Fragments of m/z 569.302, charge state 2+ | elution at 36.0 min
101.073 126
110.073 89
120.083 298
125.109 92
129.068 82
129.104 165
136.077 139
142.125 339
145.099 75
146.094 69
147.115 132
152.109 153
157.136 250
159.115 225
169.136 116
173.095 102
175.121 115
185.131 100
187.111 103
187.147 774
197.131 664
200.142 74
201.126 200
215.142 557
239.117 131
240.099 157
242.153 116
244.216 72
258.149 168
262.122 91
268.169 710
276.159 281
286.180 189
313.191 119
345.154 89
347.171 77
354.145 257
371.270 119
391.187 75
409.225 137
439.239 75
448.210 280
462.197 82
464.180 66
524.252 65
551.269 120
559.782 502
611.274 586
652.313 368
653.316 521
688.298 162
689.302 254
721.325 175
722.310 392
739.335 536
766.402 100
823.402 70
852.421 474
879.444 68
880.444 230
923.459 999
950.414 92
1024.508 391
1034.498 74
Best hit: LTAIQYGDEK
How sure: very high
PTMs: none
Molecular formula: C50H80N12O18
Intensity explained: 60%
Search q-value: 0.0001
Measured neutral mass: 1136.589 Da
Peak annotations:
m/z 147.115: y1
m/z 276.159: y2
m/z 391.187: y3
m/z 448.210: y4
m/z 611.274: y5
m/z 739.335: y6
m/z 852.421: y7
m/z 923.459: y8
m/z 1024.508: y9
m/z 215.142: b2
m/z 286.180: b3
m/z 129.104: y1-H2O
m/z 258.149: y2-H2O
m/z 721.325: y6-H2O
m/z 722.310: y6-NH3
m/z 197.131: b2-H2O
m/z 268.169: b3-H2O
m/z 187.147: a2
m/z 145.099: int(TA-CO)
m/z 157.136: int(AI-CO)
m/z 173.095: int(TA)
m/z 185.131: int(AI)
m/z 242.153: int(IQ)
m/z 313.191: int(AIQ)
m/z 464.180: int(QYGD)
m/z 101.073: imm. Q
m/z 136.077: imm. Y
Further peaks fit a co-eluting peptide: QQNIGADFSR, 2+, precursor 568.29. Ions: y1 175.121, y3 409.225, y4 524.252, y6 652.313, y8 879.444

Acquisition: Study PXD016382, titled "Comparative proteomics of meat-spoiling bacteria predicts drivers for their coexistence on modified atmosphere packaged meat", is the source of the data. Conditions of this sample: material: bacterial cells; medium: meat simulation medium; time: exponential growth phase. Proteolysis: trypsin. Instrument and fragmentation method: Q Exactive HF-X, HCD.